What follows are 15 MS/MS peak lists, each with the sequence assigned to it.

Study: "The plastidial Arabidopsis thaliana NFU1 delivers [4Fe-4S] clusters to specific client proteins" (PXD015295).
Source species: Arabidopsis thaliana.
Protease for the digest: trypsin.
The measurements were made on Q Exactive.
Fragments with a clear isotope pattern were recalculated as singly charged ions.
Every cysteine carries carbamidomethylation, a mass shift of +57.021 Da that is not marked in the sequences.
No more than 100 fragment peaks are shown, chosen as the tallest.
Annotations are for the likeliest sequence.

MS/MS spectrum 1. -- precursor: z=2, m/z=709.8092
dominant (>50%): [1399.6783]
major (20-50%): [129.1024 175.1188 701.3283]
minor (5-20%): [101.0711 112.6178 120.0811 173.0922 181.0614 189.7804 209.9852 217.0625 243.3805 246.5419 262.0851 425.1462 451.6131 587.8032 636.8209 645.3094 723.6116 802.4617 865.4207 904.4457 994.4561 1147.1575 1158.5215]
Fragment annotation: y8 = 865.4207; y9 +E = 994.4561; b2 +M[+15.9949]N = 262.0851; b3 +Y = 425.1462; y1-H2O = 129.1024
Likeliest peptide: M[+15.9949]NYESSNELTSK
How sure: probable, 90%
Other possibilities: none
Formula: C57H91N15O25S
Monoisotopic mass: 1417.6031 Da
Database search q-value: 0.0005
Precursor neutral mass: 1417.604 Da

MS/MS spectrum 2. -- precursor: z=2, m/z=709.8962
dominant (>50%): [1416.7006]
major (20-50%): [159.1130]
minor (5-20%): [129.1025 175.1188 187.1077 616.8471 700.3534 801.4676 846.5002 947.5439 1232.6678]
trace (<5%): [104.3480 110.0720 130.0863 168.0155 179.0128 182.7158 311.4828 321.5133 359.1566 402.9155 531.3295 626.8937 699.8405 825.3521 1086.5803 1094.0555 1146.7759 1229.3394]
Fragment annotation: y8 = 846.5002; y9 +T = 947.5439; y12 +GDL = 1232.6678; y12(2+) = 616.8471; b2 +SV = 187.1077; b4 +GD = 359.1566; y1-H2O = 129.1025; y1-NH3 = 130.0863; a2 = 159.1130
Likeliest peptide: SVGDLTSADLKGKK
How sure: probable, 90%
Other possibilities: none
Formula: C60H107N17O22
Monoisotopic mass: 1417.7777 Da
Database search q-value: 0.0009
Precursor neutral mass: 1417.778 Da

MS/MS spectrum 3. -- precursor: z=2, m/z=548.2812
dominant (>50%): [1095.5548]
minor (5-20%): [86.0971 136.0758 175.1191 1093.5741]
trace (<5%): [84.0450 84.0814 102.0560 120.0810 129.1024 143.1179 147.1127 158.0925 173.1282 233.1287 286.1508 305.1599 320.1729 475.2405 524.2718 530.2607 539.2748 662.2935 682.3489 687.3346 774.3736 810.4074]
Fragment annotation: y1 +R = 175.1191; y6 = 682.3489; y7 +Q = 810.4074; b2 +[+42.0106]-SR = 286.1508; b6 = 687.3346; b7 +S = 774.3736; y1-NH3 = 158.0925; y2-NH3 = 305.1599; y8-NH3(2+) = 475.2405; a1 = 102.0560; prec-H2O(2+) = 539.2748; prec = 1095.5548; immonium Q-NH3 = 84.0450; immonium F = 120.0810
Likeliest peptide: [+42.0106]-SRQSSVSFR
How sure: secure, 99%
Other possibilities: none
Formula: C45H74N16O16
Monoisotopic mass: 1094.5469 Da
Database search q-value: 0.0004
Precursor neutral mass: 1094.548 Da

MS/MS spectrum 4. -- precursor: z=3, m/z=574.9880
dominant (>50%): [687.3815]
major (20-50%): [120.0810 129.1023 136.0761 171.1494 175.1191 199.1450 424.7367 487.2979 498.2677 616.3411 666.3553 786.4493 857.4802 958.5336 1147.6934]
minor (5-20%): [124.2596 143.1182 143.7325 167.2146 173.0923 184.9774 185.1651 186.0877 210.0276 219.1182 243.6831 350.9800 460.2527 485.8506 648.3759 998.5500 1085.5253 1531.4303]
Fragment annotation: y1 +R = 175.1191; y4 +AIQ = 487.2979; y5 +E = 616.3411; y6 +A = 687.3815; y7 +V = 786.4493; y8 +A = 857.4802; y9 +T = 958.5336; b2 +VV = 199.1450; b5 +GQN = 498.2677; b7 +PA = 666.3553; a2 = 171.1494; internal TA = 173.0923; internal GQ = 186.0877
Likeliest peptide: VVGQNPAVTAVAEAIQR
How sure: secure, 99%
Other possibilities: none
Formula: C74H127N23O24
Monoisotopic mass: 1721.9424 Da
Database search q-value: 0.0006
Precursor neutral mass: 1721.942 Da

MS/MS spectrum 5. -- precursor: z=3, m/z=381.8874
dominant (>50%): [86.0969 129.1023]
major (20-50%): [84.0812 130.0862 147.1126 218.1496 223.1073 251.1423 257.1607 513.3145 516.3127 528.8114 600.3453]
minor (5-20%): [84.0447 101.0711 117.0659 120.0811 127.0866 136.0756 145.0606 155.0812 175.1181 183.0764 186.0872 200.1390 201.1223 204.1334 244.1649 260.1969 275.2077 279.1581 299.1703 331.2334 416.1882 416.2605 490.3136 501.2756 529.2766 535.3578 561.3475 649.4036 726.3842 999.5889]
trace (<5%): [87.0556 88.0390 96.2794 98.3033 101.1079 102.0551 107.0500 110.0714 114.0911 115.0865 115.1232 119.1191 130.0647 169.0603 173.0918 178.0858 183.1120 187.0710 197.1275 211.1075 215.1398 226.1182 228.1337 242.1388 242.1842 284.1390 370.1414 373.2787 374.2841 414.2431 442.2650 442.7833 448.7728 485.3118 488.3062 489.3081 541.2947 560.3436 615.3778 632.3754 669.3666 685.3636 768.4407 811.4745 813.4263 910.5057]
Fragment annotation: y1 +K = 147.1126; y2 +A = 218.1496; y3 +I = 331.2334; y5 +GQ = 516.3127; y6 +V = 615.3778; y8(2+) +RL = 442.7833; y9 +D = 999.5889; y10(2+) +G = 528.8114; b2 +SG = 145.0606; b4 +DR = 416.1882; b5 +L = 529.2766; b7 +VG = 685.3636; b8 +Q = 813.4263; y1-H2O = 129.1023; y1-NH3 = 130.0862; y2-H2O = 200.1390; y2-NH3 = 201.1223; y4-NH3 = 442.2650; a2 = 117.0659; a5 = 501.2756; internal GQI = 299.1703; immonium Q-NH3 = 84.0447; immonium K-NH3 = 84.0812; immonium L/I = 86.0969; immonium D = 88.0390; immonium Q = 101.0711; immonium K = 101.1079
Likeliest peptide: SGDRLVGQIAK
How sure: secure, 99%
Other possibilities: none
Formula: C48H86N16O16
Monoisotopic mass: 1142.6408 Da
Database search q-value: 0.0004
Precursor neutral mass: 1142.640 Da

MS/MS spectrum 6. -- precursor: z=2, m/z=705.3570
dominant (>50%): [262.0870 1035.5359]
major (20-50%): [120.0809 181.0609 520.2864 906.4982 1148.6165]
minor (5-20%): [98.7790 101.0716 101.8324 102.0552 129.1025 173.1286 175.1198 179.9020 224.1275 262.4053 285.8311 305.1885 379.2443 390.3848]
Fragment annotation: y1 +R = 175.1198; y4 +PTF = 520.2864; y8 = 906.4982; y9 +E = 1035.5359; y10 +I = 1148.6165; b2 +NM[+15.9949] = 262.0870; immonium E = 102.0552; immonium F = 120.0809
Likeliest peptide: NM[+15.9949]IESLSVPTFR
How sure: probable, 90%
Other possibilities: none
Formula: C61H100N16O20S
Monoisotopic mass: 1408.7021 Da
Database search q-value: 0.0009
Precursor neutral mass: 1408.699 Da

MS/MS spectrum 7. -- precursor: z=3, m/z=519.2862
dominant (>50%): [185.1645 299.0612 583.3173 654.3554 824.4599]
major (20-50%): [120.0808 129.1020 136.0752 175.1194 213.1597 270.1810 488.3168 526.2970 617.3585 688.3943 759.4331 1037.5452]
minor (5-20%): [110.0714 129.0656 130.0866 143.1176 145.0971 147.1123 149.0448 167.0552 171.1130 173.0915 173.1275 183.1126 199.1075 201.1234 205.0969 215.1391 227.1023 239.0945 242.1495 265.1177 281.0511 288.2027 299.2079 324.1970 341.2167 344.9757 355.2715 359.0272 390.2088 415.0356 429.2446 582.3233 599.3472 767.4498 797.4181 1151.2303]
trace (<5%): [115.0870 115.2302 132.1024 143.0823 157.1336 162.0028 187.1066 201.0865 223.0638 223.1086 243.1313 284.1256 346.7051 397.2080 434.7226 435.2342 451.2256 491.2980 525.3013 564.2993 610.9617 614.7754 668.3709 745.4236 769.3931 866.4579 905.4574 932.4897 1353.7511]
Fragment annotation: y1 +R = 175.1194; y2 +L = 288.2027; y4 +SL = 488.3168; y5 +E = 617.3585; y6 +A = 688.3943; y7 +A = 759.4331; b3 +KAV = 299.2079; b5 +PE = 525.3013; b6 +G = 582.3233; b8 +SQ = 797.4181; b9(2+) +A = 434.7226; y5-H2O = 599.3472; b2-NH3 = 183.1126; b8-H2O(2+) = 390.2088
Likeliest peptide: KAVPEGSQAAESLLR
How sure: secure, 99%
Other possibilities: none
Formula: C66H114N20O23
Monoisotopic mass: 1554.8366 Da
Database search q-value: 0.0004
Precursor neutral mass: 1554.837 Da

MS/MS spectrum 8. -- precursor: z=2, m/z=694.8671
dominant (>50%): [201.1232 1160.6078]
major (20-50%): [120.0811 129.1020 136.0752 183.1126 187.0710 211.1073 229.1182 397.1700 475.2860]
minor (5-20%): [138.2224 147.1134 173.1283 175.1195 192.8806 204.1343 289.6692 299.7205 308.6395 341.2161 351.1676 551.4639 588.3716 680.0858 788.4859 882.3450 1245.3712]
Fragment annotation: y1 +K = 147.1134; y2 +G = 204.1343; y5 +ASL = 475.2860; y6 +I = 588.3716; y8 +SL = 788.4859; y12 = 1160.6078; b2 +EV = 229.1182; y1-H2O = 129.1020; b2-H2O = 211.1073; b4-H2O = 397.1700; a2 = 201.1232; internal AD = 187.0710
Likeliest peptide: EVADADSLIASLGK
How sure: probable, 90%
Other possibilities: none
Formula: C59H101N15O23
Monoisotopic mass: 1387.7195 Da
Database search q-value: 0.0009
Precursor neutral mass: 1387.720 Da

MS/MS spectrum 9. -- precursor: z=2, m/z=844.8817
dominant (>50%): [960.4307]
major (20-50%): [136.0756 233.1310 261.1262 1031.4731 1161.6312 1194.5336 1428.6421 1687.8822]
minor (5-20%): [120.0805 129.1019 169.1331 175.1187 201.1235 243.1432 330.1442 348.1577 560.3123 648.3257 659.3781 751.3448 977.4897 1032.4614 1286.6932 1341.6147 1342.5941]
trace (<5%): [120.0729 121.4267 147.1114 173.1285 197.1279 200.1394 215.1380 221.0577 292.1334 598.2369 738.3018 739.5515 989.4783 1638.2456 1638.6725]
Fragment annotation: y1 +R = 175.1187; y8 = 960.4307; y9 +A = 1031.4731; y10 +Y = 1194.5336; y11 +F = 1341.6147; y12 +S = 1428.6421; b2 +M[+15.9949]L = 261.1262; b3 +S = 348.1577; b2-CH4SO = 197.1279; b3-H2O = 330.1442; a2 = 233.1310; internal LS-CO = 173.1285; internal LS = 201.1235; immonium F = 120.0805; immonium Y = 136.0756
Likeliest peptide: M[+15.9949]LSFYAPGWCGEVR
How sure: probable, 90%
Other possibilities: none
Formula: C76H109N19O21S2
Monoisotopic mass: 1687.7487 Da
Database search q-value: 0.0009
Precursor neutral mass: 1687.749 Da

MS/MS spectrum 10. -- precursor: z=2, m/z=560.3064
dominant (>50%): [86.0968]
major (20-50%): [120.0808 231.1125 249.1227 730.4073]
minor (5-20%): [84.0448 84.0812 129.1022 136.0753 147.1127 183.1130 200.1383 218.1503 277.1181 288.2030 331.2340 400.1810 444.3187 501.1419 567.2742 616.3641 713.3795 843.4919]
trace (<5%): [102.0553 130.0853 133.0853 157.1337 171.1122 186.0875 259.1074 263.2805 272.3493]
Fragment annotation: y1 +K = 147.1127; y2 +A = 218.1503; y3 +I = 331.2340; y4 +L = 444.3187; y6 +GD = 616.3641; y7 +N = 730.4073; y8 +L = 843.4919; b2 +EF = 277.1181; y1-H2O = 129.1022; y1-NH3 = 130.0853; y2-H2O = 200.1383; y7-NH3 = 713.3795; b2-H2O = 259.1074; a1 = 102.0553; a2 = 249.1227; internal LNGD = 400.1810; immonium E-H2O = 84.0448; immonium K-NH3 = 84.0812; immonium L/I = 86.0968; immonium F = 120.0808
Likeliest peptide: EFLNGDLIAK
How sure: secure, 99%
Other possibilities: none
Formula: C51H82N12O16
Monoisotopic mass: 1118.5972 Da
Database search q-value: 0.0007
Precursor neutral mass: 1118.598 Da

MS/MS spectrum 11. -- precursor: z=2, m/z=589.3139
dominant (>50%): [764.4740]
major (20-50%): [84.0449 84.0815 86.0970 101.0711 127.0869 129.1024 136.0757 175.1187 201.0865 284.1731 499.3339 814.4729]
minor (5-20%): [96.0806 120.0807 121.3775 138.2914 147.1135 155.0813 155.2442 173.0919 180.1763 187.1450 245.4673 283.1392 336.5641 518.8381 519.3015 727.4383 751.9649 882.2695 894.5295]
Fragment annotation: y1 +R = 175.1187; y4 +PVK = 499.3339; y6 +VE = 727.4383; y7 +S = 814.4729; b2 +AE = 201.0865; a2 = 173.0919; immonium E-H2O = 84.0449; immonium K-NH3 = 84.0815; immonium Y = 136.0757
Likeliest peptide: AEYSVEPVKR
How sure: secure, 99%
Other possibilities: none
Formula: C52H84N14O17
Monoisotopic mass: 1176.6139 Da
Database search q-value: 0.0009
Precursor neutral mass: 1176.613 Da

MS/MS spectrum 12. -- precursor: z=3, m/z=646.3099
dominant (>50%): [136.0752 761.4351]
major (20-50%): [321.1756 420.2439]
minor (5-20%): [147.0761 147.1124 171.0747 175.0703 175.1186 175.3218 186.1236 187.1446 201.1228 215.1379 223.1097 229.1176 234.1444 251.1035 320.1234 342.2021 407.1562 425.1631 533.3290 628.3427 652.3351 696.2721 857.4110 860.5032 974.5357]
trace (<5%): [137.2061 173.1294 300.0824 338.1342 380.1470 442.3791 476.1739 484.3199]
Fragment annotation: y1 +K = 147.1124; y2 +S = 234.1444; y3 +S = 321.1756; y4 +V = 420.2439; y5 +L = 533.3290; y7 +DL = 761.4351; y8 +V = 860.5032; y9 +N = 974.5357; b2 +SS = 175.0703; b3 +Y = 338.1342; b4 +S = 425.1631; b3-H2O = 320.1234; b4-H2O = 407.1562; a2 = 147.0761; internal DL-CO = 201.1228; internal DL = 229.1176; internal SY = 251.1035; internal DLL = 342.2021; immonium Y = 136.0752
Likeliest peptide: SSYSSSYSNNVDLLVSSK
How sure: secure, 99%
Other possibilities: none
Formula: C82H129N21O33
Monoisotopic mass: 1935.9062 Da
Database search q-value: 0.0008
Precursor neutral mass: 1935.908 Da

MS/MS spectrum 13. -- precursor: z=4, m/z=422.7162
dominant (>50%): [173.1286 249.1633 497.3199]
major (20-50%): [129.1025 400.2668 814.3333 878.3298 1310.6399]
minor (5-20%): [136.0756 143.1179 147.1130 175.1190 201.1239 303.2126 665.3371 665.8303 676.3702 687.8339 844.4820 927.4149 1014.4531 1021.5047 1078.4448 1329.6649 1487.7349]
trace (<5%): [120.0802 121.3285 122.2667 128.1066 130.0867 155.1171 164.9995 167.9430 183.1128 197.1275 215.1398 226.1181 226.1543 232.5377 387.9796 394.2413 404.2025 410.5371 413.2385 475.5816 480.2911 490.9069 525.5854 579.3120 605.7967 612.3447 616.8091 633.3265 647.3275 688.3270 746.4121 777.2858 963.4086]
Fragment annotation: y1 +R = 175.1190; y2 +K = 303.2126; y3 +P = 400.2668; y4 +P = 497.3199; y4(2+) = 249.1633; y5 +D = 612.3447; y11(2+) = 687.8339; y12 +L = 1487.7349; y13(3+) +S = 525.5854; b2 +IS = 201.1239; y4-NH3 = 480.2911; y11-CH4SO = 1310.6399; b2-H2O = 183.1128; a2 = 173.1286; internal LT-H2O = 197.1275; internal LT = 215.1398; internal PK = 226.1543
Likeliest peptide: ISLTM[+15.9949]RENDDPPKR
How sure: secure, 99%
Other possibilities: none
Formula: C69H118N22O25S
Monoisotopic mass: 1686.8359 Da
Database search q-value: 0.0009
Precursor neutral mass: 1686.836 Da

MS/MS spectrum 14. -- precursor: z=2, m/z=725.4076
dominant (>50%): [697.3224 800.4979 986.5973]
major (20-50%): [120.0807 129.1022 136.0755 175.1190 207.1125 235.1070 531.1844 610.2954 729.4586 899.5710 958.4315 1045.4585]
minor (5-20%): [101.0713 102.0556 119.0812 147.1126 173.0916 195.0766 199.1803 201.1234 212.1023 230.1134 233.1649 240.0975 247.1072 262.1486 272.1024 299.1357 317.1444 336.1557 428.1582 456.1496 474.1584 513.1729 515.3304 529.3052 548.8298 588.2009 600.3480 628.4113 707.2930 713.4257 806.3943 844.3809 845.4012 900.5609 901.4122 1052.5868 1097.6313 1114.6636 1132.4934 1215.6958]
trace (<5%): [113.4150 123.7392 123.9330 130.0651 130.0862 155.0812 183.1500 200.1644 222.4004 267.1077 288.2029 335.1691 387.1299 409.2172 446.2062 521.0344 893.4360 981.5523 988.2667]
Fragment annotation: y1 +R = 175.1190; y2 +L = 288.2029; y4 +NL = 515.3304; y5 +L = 628.4113; y6 +T = 729.4586; y7 +A = 800.4979; y8 +V = 899.5710; y9 +S = 986.5973; y10 +Q = 1114.6636; y11 +T = 1215.6958; b2 +AY = 235.1070; b3 +T = 336.1557; y10-NH3 = 1097.6313; y10-H2O(2+) = 548.8298; b4-H2O = 446.2062; a2 = 207.1125; internal AT-H2O = 155.0812; internal AT = 173.0916; internal TQ-H2O = 212.1023; internal TQ = 230.1134; internal TQS-H2O = 299.1357; internal TQS = 317.1444; immonium Q = 101.0713; immonium Y = 136.0755
Likeliest peptide: AYTQSVATLNLLR
How sure: secure, 99%
Other possibilities: none
Formula: C64H108N18O20
Monoisotopic mass: 1448.7987 Da
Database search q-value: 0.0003
Precursor neutral mass: 1448.801 Da

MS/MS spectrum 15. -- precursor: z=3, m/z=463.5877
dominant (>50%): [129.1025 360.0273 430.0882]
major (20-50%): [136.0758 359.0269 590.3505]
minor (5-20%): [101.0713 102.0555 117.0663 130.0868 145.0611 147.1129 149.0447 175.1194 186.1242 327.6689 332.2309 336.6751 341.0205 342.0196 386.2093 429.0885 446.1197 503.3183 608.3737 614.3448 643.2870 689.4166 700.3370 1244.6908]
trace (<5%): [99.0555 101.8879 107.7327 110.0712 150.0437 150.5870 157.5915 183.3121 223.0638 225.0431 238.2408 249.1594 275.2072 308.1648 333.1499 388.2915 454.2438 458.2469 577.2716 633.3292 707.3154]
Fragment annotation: y1 +K = 147.1129; y2 +K = 275.2072; y3 +L = 388.2915; y4 +D = 503.3183; y5 +S = 590.3505; y6 +V = 689.4166; y11 = 1244.6908; b2 +GS = 145.0611; b7 = 700.3370; y1-H2O = 129.1025; y1-NH3 = 130.0868; a2 = 117.0663; immonium Q = 101.0713
Likeliest peptide: GSQDRGVVSDLKK
How sure: secure, 99%
Other possibilities: none
Formula: C57H101N19O21
Monoisotopic mass: 1387.7419 Da
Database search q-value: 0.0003
Precursor neutral mass: 1387.741 Da